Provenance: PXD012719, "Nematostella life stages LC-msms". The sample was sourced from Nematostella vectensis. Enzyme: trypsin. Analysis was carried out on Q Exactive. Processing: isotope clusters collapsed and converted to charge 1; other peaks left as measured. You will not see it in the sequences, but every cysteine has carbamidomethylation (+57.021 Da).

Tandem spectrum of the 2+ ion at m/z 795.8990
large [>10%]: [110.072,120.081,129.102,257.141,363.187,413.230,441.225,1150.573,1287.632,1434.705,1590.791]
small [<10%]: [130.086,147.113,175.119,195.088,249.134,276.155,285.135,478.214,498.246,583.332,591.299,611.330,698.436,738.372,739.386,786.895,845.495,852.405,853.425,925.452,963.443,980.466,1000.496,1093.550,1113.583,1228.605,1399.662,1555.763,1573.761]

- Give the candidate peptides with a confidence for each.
  GVFHGIQNFLDSEK
Chance of being right: 99%

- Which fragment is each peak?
  - 147.11: y1
- 276.16: y2
- 363.19: y3
- 478.21: y4
- 591.30: y5
- 738.37: y6
- 852.41: y7
- 980.47: y8
- 1093.55: y9
- 1150.57: y10
- 1287.63: y11
- 1434.71: y12
- 441.23: b4
- 498.25: b5
- 611.33: b6
- 739.39: b7
- 853.43: b8
- 1000.50: b9
- 1113.58: b10
- 1228.61: b11
- 130.09: y1-17
- 963.44: y8-17
- 129.10: a2
- 413.23: a4
- 583.33: a6
- 786.90: prec-18^2+
- 1590.79: prec
- 195.09: internal HG
- 257.14: internal FH-28
- 285.14: internal FH
- 110.07: Imm-H
- 120.08: Imm-F

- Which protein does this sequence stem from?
  Glutamate dehydrogenase (NEMVEDRAFT_v1g243194, A7S6F3), residues 258 to 271.